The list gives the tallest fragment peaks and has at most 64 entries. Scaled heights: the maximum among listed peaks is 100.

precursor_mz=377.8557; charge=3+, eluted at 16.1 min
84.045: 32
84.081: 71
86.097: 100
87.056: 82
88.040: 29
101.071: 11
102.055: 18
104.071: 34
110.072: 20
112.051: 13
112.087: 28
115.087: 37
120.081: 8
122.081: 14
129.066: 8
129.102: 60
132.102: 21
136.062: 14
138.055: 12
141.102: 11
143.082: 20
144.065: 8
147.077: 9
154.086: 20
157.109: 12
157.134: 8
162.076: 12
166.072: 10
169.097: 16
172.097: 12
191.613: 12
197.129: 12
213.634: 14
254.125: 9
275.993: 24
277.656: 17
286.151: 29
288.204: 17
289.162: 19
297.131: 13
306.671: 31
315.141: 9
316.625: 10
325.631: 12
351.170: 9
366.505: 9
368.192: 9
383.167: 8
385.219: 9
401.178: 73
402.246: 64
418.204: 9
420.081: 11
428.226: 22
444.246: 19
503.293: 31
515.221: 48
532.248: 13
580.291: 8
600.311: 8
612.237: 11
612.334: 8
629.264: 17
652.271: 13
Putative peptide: REDNNTNRL
Assignment confidence: high
Competing matches: none in contention
Chemical formula: C43H74N18O18
Explained intensity: 45%
Cleavages seen: 7 of 8
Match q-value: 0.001
Organism: Homo sapiens
Stretches of unproven order: R1-E2
Ions assigned:
ion	m/z
y1	132.102
y2	288.204
y3	402.246
y4	503.293
b2	286.151
b3	401.178
b4	515.221
b5	629.264
y3-NH3	385.219
y5-NH3	600.311
b3-H2O	383.167
b5-NH3	612.237
immonium E-H2O	84.045
immonium L/I	86.097
immonium N	87.056
immonium D	88.040
immonium E	102.055
immonium R-NH3	112.087

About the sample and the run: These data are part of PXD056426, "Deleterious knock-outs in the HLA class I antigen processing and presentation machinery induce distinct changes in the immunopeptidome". The specimen is from Homo sapiens. Conditions of this sample: strain: HAP1; material: cultured cells; extract: HLA class I immunopeptides (W6/32 immunoprecipitation). Digestion protocol: none (no protease). Instrument: Q Exactive HF, HCD.